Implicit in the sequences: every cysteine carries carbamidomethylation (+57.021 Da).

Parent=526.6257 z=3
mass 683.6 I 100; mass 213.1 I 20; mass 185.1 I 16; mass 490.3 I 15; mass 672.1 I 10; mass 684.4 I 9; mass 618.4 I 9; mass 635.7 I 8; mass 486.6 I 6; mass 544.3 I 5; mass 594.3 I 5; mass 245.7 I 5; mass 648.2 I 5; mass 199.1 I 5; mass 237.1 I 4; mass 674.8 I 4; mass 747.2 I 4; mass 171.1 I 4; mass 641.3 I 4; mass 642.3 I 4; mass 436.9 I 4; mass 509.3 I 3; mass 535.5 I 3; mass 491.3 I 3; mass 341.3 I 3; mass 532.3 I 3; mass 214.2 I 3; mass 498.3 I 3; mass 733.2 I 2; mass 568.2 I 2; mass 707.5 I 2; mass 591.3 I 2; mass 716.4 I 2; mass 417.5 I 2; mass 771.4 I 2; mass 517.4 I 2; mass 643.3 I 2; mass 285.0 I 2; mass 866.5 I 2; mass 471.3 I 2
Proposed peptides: {"IVADGVHGLALDLER": "probable"}
Formula: C69H116N20O22 | Share of listed intensity explained: 49% | Bond coverage: 4 of 14 | Protein match: Glutamyl-tRNA reductase (hemA, A0A9X5LUD5) | Protein positions: 303-317 | Neutral mass: 1576.855 Da | Order not fixed by the main ion series: A3-L9, A10-L11, D12-R15
Peak assignments: 683.6: y13++ | 213.1: b2 | 185.1: a2 | 532.3: y4 | 733.2: y14++ | 716.4: y6

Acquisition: This sample is of Cutibacterium granulosum DSM 20700 origin. The protease here was trypsin. Mass spectrometer: Orbitrap Fusion Lumos. Fragmentation method: CID. Fragment tolerance: 0.5 m/z.